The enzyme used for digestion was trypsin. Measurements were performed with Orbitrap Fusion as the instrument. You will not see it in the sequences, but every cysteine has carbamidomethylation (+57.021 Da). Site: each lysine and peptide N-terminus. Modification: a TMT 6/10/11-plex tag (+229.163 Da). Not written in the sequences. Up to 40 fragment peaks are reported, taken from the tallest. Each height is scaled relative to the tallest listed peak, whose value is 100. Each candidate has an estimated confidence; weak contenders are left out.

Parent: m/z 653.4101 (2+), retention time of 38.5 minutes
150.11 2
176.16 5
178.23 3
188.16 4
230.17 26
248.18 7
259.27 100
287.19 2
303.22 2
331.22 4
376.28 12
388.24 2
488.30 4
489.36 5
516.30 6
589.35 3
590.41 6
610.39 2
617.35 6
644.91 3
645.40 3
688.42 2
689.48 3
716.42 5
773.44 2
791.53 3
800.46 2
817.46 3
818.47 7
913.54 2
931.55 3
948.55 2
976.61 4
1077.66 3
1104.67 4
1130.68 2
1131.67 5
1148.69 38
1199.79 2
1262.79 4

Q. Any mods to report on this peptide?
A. Negative.

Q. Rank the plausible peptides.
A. TGQTVTLK (high, 99%)

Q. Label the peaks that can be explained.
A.
- y1, 376.28
- y2, 489.36
- y3, 590.41
- y4, 689.48
- y7++, 488.30
- b1, 331.22
- b2, 388.24
- b3, 516.30
- b4, 617.35
- b5, 716.42
- b6, 817.46
- a1, 303.22
- a4, 589.35
- a5, 688.42
- whole tag, 230.17

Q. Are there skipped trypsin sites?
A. None.

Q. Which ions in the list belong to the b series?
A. b1, b2, b3, b4, b5 and b6.

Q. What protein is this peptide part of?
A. Probable cell division protein WhiA (whiA, O06975), residues 309 to 316.

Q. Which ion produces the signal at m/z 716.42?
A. m/z 716.42 is due to b5, that is, the first 5 residues (TGQTV), charge 1+.